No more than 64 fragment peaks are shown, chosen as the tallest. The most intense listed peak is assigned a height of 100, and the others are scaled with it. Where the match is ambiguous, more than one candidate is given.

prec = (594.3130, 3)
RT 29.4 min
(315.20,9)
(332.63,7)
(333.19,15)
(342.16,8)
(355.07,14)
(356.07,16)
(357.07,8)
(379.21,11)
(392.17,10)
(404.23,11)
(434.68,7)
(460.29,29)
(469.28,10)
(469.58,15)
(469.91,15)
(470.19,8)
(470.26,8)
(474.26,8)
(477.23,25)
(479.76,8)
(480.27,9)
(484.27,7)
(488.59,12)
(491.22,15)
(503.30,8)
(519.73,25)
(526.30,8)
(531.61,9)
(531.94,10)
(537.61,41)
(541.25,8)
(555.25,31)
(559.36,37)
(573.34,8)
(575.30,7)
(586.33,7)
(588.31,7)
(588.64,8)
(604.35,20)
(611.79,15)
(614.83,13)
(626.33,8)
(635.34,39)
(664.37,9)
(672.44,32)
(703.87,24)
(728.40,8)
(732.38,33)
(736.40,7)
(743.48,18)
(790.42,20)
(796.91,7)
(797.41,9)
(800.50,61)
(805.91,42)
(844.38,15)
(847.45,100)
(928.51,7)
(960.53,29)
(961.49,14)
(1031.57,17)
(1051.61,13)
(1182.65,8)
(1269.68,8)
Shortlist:
* GIFGHSMGGHGALVTALR (secure, 99%)
Elemental formula: C78H125N25O21S
Intensity explained: 54%
Bond coverage: 13 of 17
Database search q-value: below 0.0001
Precursor neutral mass: 1779.917 Da
Stretches of unproven order: T15-R18
Fragment matches: internal FGH at 342.16, internal HGAL at 379.21, y4 at 460.29, y9++ at 469.28, y15+++ at 488.59, b10++ at 491.22, b11++ at 519.73, y11++ at 526.30, y16+++ at 537.61, b12++ at 555.25, y5 at 559.36, y17+++ at 575.30, precursor-H2O+++ at 588.31, precursor-NH3+++ at 588.64, b13++ at 611.79, y13-H2O++ at 626.33, y13++ at 635.34, y6 at 672.44, y14++ at 703.87, y15++ at 732.38, y7 at 743.48, y16-H2O++ at 796.91, y16-H2O++ isotope at 797.41, y8 at 800.50, y16++ at 805.91, b9 at 844.38, y11 at 1051.61, y12 at 1182.65, y13 at 1269.68

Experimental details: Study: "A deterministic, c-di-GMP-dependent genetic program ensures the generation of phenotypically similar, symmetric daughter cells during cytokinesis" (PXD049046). Material from Myxococcus xanthus was analysed. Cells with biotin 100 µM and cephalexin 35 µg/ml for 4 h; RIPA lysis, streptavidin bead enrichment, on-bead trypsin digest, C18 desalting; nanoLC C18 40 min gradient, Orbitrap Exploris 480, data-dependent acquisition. The sample: material: cells; treatment: biotin 100 µM and cephalexin 35 µg/ml; time: 4 h; medium: 1% CTT liquid medium; extract: streptavidin enrichment of biotinylated proteins, on-bead tryptic digest. Proteins were proteolysed with trypsin. Recorded with HCD fragmentation (instrument: Orbitrap Exploris 480).